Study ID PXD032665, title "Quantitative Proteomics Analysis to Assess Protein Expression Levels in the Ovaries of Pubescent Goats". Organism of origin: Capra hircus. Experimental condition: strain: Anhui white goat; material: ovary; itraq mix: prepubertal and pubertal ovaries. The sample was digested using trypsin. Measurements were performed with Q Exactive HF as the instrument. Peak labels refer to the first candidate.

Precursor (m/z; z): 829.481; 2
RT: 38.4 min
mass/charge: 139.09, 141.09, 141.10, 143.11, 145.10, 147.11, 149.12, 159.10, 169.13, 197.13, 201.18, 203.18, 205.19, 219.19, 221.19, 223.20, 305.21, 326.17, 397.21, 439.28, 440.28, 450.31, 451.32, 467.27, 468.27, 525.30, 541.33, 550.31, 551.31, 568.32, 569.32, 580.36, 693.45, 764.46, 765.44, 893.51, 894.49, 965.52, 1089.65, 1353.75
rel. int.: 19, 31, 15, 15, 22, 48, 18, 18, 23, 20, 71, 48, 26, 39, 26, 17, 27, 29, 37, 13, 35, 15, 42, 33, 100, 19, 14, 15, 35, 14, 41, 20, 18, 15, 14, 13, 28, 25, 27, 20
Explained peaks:
305.21,intact tag
326.17,int PVE
397.21,int PVEA
440.28,a1
451.32,y1
468.27,b1
541.33,a2
551.31,b2-H2O
569.32,b2
580.36,y2
693.45,y3
765.44,b4
894.49,b5
965.52,b6
1089.65,y7
Possible sequences:
  (+304.21)-YTPVEAIEK(+304.21): 0.99
Explained intensity: 44%
Order taken from the database: P3-V4